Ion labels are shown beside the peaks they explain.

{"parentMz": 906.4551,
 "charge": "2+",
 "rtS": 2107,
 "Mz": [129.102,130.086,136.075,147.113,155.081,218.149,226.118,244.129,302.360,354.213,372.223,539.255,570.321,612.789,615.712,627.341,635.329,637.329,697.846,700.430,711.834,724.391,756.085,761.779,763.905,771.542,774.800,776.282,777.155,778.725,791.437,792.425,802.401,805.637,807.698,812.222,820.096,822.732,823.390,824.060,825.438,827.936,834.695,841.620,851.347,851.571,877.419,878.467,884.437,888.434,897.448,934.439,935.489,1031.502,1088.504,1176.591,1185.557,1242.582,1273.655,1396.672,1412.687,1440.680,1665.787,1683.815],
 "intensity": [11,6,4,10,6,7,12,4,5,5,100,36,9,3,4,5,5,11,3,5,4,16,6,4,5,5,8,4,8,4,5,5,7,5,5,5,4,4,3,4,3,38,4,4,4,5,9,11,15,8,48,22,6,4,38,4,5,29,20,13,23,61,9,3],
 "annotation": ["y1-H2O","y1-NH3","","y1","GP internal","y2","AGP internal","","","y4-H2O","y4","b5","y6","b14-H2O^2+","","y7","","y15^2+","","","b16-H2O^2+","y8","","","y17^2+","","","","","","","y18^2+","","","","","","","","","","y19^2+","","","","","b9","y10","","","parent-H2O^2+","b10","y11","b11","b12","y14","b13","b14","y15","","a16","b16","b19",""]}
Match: [Formyl]-EAGPRPPGSGPGPGPTPGAK, strong, 85%
Chemical formula: C78H122N24O26
Precursor mass error: -0.3 ppm
Explained intensity: 77%
Bonds covered: 14 of 19
Observed mass: 1810.896 Da

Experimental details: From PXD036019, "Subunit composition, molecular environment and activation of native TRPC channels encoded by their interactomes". The study's record names Mus musculus and Rattus norvegicus. The sample: material: brain plasma membrane-enriched fraction; genotype: TRPC1 knockout; treatment: affinity purification with anti-TRPC1 antibodies (1A+1B); extract: solubilised in ComplexioLyte CL-91. Protease used: trypsin.